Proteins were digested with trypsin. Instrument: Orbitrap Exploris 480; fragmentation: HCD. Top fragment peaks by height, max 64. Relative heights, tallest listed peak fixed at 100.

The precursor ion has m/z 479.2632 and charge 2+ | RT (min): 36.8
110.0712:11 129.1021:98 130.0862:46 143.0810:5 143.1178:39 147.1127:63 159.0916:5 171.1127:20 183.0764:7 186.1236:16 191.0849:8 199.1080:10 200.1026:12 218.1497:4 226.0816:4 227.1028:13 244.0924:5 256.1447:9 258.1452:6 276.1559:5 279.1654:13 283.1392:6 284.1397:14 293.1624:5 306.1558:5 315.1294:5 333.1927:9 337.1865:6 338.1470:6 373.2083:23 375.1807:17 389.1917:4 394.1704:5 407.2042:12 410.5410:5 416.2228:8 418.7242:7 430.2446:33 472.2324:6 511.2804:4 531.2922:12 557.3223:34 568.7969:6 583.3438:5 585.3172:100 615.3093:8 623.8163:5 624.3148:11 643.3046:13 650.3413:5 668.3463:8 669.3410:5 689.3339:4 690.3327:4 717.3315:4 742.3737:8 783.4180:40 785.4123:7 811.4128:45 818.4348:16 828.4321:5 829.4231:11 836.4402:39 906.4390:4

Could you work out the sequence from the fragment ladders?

Neutral mass 956.512 Da (precursor m/z 479.2632, 2+).

y ions, from the C-terminus, starting at water plus a proton (19.018):
y1 147.1127: +128.0949 = K
y2 276.1559: +129.0432 = E
y3 373.2083: +97.0524 = P
y5 583.3438: +210.1355 = maybe L/I + P; order not shown
MH+ - last y ion: 374.18 = a gap, not read here

b fragments, read from the N-terminus, starting with one proton (1.007):
b? 375.1807: +374.1734 = a gap, not read here
b? 472.2324: +97.0517 = P
b? 585.3172: +113.0848 = L/I
b? 811.4128: +226.0956 = maybe E + P; order not shown
Remainder from the last b ion to MH+ minus water: 128.10 = K

Together the steps give [374.1734 Da]PLPEK, with each open stretch written as its mass. Any L could be I.

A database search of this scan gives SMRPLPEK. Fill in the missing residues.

- SMR: calculated 374.174, observed 374.1734
Its calculated mass is 956.511 Da, and the precursor gives 956.512.

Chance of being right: 99%
What each peak is:
* 147.11 = y1
* 276.16 = y2
* 373.21 = y3
* 583.34 = y5
* 375.18 = b3
* 472.23 = b4
* 585.32 = b5
* 293.16 = b5 2+
* 811.41 = b7
* 129.10 = y1-H2O
* 130.09 = y1-NH3
* 258.15 = y2-H2O
* 191.08 = a2
* 557.32 = a5
* 783.42 = a7
Likely interfering peptide: VAQDGKPAHTPWK [z=3] - b2 171.11, y2 333.19, y3 430.24, y4 531.29, y5 668.35, y7 836.44